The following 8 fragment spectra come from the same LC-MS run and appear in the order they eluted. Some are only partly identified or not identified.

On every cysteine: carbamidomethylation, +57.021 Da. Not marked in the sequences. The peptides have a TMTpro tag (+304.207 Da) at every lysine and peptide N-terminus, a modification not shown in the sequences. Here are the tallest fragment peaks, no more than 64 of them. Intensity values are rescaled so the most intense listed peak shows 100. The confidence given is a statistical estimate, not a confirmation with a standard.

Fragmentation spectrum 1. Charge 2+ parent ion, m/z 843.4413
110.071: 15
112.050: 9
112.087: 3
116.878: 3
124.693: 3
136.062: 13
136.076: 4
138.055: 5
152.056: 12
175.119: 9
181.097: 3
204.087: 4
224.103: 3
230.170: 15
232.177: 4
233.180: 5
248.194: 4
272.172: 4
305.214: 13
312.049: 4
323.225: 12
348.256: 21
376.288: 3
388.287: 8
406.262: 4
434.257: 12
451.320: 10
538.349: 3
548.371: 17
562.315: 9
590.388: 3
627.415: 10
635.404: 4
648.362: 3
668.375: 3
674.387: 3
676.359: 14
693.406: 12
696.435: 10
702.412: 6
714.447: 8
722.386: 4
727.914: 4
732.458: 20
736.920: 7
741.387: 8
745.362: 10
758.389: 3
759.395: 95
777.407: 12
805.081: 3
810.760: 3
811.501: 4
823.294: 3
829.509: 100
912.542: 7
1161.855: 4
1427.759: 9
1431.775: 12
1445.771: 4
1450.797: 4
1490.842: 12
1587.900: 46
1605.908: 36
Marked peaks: 829.509: y5, 759.395: b4-H3PO4, 732.458: y4, 676.359: b3, 305.214: tag ion, 693.406: b7-H3PO4^2, 434.257: b1, 627.415: internal PPK, 562.315: b2, 714.447: y4-H2O, 736.920: b8-H3PO4^2, 912.542: y6-H3PO4, 635.404: y3, 811.501: y5-H2O, 406.262: a1, 648.362: a3
First choice: EQNT[Phospho]PPKSP
Confidence: confident, 98%
Molecular formula: C58[13C]14H119N14[15N]4O25P; Neutral mass: 1684.868 Da; Order not fixed by the main ion series: K7-P9

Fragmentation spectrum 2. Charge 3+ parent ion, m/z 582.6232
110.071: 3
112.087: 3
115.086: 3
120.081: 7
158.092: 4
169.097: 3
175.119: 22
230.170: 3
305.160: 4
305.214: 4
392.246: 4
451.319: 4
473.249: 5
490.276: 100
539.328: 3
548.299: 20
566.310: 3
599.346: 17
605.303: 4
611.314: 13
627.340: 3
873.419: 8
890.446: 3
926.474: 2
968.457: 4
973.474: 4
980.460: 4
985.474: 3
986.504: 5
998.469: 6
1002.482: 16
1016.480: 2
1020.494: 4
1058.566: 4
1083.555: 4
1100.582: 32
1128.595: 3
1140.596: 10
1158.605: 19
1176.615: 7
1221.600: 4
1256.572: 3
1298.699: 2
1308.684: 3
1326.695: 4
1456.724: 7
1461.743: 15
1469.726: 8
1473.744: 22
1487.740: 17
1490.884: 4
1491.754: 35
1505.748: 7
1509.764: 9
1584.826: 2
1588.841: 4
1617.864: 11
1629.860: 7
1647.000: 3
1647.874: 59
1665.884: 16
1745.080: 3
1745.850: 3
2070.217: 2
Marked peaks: 490.276: y4, 1100.582: y9, 175.119: y1, 548.299: b3-H3PO4, 1158.605: b8-H3PO4, 611.314: internal PLERD, 873.419: y7-NH3, 120.081: imm(F), 473.249: y4-NH3, 986.504: y8-NH3, 158.092: y1-NH3, 305.160: y2-NH3, 1083.555: y9-NH3, 392.246: b1, 605.303: y5, 1326.695: b10-H3PO4, 305.214: tag ion, 890.446: y7, 1745.850: prec, 112.087: imm(R-NH3), 1256.572: b8, 169.097: internal PA
First choice: SSS[Phospho]PLERDPAFR
Confidence: likely, 80%
Lower-ranked matches: SS[Phospho]SPLERDPAFR - unlikely, 15%
Neutral mass: 1744.848 Da

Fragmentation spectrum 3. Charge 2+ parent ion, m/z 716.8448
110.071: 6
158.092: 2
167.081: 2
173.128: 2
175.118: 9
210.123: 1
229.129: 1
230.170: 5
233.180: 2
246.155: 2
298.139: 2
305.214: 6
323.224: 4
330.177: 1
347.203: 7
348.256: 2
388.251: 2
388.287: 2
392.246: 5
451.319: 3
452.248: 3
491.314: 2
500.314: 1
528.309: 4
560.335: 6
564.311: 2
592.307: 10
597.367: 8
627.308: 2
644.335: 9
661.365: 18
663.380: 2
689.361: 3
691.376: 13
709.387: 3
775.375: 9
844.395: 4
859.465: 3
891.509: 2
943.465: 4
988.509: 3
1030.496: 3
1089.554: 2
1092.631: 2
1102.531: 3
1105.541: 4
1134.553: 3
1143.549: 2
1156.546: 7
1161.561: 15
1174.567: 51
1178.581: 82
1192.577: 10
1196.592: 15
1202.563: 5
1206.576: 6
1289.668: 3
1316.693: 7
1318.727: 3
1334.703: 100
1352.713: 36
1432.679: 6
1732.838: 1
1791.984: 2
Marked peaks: 691.376: b4-H3PO4, 644.335: y6, 175.118: y1, 775.375: y7, 347.203: y3, 560.335: b3-H3PO4, 305.214: tag ion, 1432.679: prec, 392.246: b1, 943.465: y9-H3PO4, 844.395: y8-H3PO4, 988.509: b7-H3PO4, 859.465: b6-H3PO4, 491.314: b2, 627.308: y6-NH3, 158.092: y1-NH3, 1089.554: b8-H3PO4, 246.155: y2, 229.129: y2-NH3, 330.177: y3-NH3
First choice: SVS[Phospho]MPAETAR
Confidence: confident, 99%
Molecular formula: C50[13C]7H99N14[15N]2O22PS; Neutral mass: 1431.675 Da; Order not fixed by the main ion series: P5-E7

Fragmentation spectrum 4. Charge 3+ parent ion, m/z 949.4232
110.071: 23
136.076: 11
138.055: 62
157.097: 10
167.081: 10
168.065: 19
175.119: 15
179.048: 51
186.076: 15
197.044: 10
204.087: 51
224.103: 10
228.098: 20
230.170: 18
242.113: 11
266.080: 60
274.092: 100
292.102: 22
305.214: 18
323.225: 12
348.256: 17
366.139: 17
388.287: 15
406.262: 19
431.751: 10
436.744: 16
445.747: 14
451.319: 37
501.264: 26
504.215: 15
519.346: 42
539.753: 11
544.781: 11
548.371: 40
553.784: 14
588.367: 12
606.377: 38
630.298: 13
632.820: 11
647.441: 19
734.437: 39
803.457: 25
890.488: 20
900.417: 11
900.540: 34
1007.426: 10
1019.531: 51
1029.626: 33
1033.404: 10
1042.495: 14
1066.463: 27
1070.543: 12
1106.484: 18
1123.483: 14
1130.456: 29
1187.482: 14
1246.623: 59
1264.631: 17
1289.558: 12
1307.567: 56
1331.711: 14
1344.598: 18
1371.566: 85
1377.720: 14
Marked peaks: 1371.566: y13, 266.080: y2, 1307.567: y13-CH4SO, 1019.531: b7-H3PO4, 179.048: y1, 519.346: b2, 734.437: b4, 606.377: b3, 1130.456: y10, 1066.463: y10-CH4SO, 803.457: b5-H3PO4, 110.071: imm(H), 890.488: b6-H3PO4, 406.262: b1, 305.214: tag ion, 1344.598: b10-H2O, 1264.631: b10-H3PO4, 1187.482: y11, 1123.483: y11-CH4SO, 1377.720: b11-H3PO4, 588.367: b3-H2O, 242.113: internal PSG, 1033.404: y9, 224.103: internal PSG-H2O
First choice: TLSQS[Phospho]SESGTLPSGPPGHTM[Oxidation]EVSC
Confidence: likely, 75%
Lower-ranked matches: TLSQSS[Phospho]ESGTLPSGPPGHTM[Oxidation]EVSC - unlikely, 20%
Neutral mass: 2845.248 Da

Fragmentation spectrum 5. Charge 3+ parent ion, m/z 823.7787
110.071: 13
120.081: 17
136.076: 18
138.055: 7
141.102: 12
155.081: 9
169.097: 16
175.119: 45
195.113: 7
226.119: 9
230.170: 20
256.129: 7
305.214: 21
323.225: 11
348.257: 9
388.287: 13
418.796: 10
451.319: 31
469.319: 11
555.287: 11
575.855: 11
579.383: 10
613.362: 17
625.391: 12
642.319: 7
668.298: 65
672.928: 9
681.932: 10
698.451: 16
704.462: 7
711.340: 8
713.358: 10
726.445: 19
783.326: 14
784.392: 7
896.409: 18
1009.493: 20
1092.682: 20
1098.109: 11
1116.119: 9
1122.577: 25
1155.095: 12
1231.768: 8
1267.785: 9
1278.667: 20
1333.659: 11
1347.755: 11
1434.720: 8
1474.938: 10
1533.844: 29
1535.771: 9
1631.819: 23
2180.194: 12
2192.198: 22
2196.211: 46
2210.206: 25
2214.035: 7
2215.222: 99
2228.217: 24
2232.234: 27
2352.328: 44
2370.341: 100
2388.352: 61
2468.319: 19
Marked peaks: 668.298: y5, 175.119: y1, 1122.577: y9, 305.214: tag ion, 1009.493: y8, 1278.667: y11, 896.409: y7, 136.076: imm(Y), 783.326: y6, 2180.194: b14, 625.391: b7-H3PO4^2, 469.319: b3^2, 1347.755: b7, 575.855: b6-H3PO4^2, 681.932: b8-H3PO4^2, 418.796: b2^2, 1535.771: y14-H3PO4, 1434.720: y13-H3PO4
First choice: KVTSS[Phospho]GVLLLDNYTDR
Confidence: likely, 70%
Lower-ranked matches: KVTS[Phospho]SGVLLLDNYTDR - unlikely, 25%
Neutral mass: 2468.314 Da

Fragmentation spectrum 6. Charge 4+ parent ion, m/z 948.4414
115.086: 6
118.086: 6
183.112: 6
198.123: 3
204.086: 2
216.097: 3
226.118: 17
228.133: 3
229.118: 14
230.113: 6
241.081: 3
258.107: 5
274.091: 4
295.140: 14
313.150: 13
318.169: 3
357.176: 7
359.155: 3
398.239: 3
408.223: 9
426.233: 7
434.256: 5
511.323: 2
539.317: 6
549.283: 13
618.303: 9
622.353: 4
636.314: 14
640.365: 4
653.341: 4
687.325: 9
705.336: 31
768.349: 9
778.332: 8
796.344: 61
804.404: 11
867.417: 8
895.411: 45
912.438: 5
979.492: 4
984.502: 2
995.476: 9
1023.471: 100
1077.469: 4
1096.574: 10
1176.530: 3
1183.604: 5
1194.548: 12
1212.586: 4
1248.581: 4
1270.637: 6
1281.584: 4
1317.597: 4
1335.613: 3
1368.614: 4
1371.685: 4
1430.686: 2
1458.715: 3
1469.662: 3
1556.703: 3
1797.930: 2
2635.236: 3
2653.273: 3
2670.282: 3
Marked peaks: 1023.471: b6, 796.344: b4, 895.411: b5, 226.118: internal QP, 295.140: internal PQS-H2O, 229.118: y2-H2O, 636.314: b3, 313.150: internal PQS, 549.283: b2, 1194.548: y10, 1096.574: y10-H3PO4, 768.349: a4, 995.476: a6, 618.303: b3-H2O, 778.332: b4-H2O, 867.417: a5, 426.233: internal PQSL, 357.176: y3-H2O, 1270.637: y12-H3PO4, 230.113: internal TQ, 539.317: internal PQSLL, 118.086: y1, 258.107: internal QE, 1183.604: y11-H3PO4, 434.256: b1, 1248.581: b8, 1317.597: b9-H2O, 1368.614: y12, 1281.584: y11, 1371.685: y13-H3PO4, 640.365: internal PQSLLT, 1335.613: b9, 228.133: internal VQ, 1176.530: y10-H2O, 2670.282: y25-H3PO4, 1469.662: y13, 1458.715: y14-H3PO4, 216.097: internal QS, 359.155: internal TQE, 198.123: internal QP-CO, 1556.703: y14, 1430.686: b10-H2O
First choice: EDSCVQPQSLLTSQENNSTSSPARNS[Phospho]LTQEV
Confidence: likely, 70%
Lower-ranked matches: EDSCVQPQSLLTSQENNSTSSPARNSLT[Phospho]QEV - unlikely, 15%
Neutral mass: 3789.736 Da

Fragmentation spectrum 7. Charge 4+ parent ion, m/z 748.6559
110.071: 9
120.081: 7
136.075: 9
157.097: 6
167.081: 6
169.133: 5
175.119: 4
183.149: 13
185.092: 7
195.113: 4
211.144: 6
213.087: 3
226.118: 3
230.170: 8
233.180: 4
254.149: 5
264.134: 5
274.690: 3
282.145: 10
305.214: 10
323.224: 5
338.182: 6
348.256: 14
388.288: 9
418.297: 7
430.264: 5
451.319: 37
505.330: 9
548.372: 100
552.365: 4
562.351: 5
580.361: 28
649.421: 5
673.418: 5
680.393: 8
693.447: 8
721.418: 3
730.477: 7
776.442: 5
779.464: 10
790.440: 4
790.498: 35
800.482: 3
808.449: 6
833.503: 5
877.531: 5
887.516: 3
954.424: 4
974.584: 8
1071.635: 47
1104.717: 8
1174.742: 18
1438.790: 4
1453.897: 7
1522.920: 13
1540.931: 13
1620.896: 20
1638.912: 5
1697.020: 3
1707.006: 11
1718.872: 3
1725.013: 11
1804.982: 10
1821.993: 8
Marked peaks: 1071.635: y7, 451.319: y1, 790.498: y4, 580.361: y2, 1174.742: b6-H3PO4, 305.214: tag ion, 282.145: internal PSP, 505.330: b2, 974.584: y6, 693.447: y3, 418.297: b1, 430.264: y5-H2O^2, 877.531: y5, 1638.912: b10-H3PO4, 776.442: b9-H3PO4^2, 673.418: b4, 264.134: internal PSP-H2O, 562.351: y2-H2O, 1438.790: b8-H3PO4, 1718.872: b10-H2O
First choice: LSPAKS[Phospho]PS[Phospho]LSPSPPSPIEK
Confidence: probable, 85%
Lower-ranked matches: LSPAKS[Phospho]PSLS[Phospho]PSPPSPIEK - unlikely, 10%
Molecular formula: C110[13C]21H220N24[15N]6O43P2; Neutral mass: 2990.594 Da; Order not fixed by the main ion series: P3-A4, K5-S12

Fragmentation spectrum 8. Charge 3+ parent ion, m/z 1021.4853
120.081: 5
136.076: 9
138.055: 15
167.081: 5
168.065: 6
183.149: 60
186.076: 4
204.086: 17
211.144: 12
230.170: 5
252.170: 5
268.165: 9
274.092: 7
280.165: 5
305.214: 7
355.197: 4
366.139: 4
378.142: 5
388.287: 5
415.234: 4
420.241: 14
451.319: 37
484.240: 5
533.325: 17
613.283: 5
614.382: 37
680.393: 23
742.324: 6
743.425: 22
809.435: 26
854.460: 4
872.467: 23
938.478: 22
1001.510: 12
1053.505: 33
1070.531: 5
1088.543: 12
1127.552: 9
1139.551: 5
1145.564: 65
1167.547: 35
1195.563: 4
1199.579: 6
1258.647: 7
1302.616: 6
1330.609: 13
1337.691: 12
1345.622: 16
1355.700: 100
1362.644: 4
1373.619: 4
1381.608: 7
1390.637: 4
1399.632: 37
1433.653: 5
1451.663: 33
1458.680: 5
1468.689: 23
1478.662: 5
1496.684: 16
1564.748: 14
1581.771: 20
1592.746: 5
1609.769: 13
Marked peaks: 1355.700: y9, 1145.564: y7, 183.149: internal PI-CO, 451.319: y1, 614.382: y2, 1399.632: b9-H3PO4, 1167.547: b7, 1053.505: b6, 809.435: b4, 872.467: y4, 680.393: b3, 938.478: b5, 743.425: y3, 533.325: b2, 1496.684: b10-H3PO4, 420.241: b1, 1609.769: b11-H3PO4, 1330.609: b8, 211.144: internal PI, 1088.543: y6, 1337.691: y9-H2O, 1001.510: y5, 136.076: imm(Y), 268.165: internal PIG, 1127.552: y7-H2O, 1258.647: y8, 305.214: tag ion, 1302.616: a8, 1070.531: y6-H2O, 378.142: internal S[Phospho]PI, 613.283: internal PIGSEE, 120.081: imm(F), 1139.551: a7, 484.240: internal PIGSE, 355.197: internal PIGS, 854.460: y4-H2O
First choice: DIFEEDNYS[Phospho]PIPIGSEEEYK
Confidence: confident, 99%
Molecular formula: C122[13C]14H203N24[15N]4O49P; Neutral mass: 3061.434 Da; Order not fixed by the main ion series: S9-I11

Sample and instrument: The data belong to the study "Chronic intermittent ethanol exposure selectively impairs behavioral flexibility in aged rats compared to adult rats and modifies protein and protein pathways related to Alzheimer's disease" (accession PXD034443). Source organism: Rattus norvegicus. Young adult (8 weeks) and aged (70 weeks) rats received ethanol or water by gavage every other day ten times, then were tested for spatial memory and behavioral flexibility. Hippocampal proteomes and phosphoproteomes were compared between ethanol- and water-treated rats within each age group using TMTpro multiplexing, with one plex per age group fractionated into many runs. Proteolytic enzyme: trypsin. The mass spectrometer was Q Exactive HF.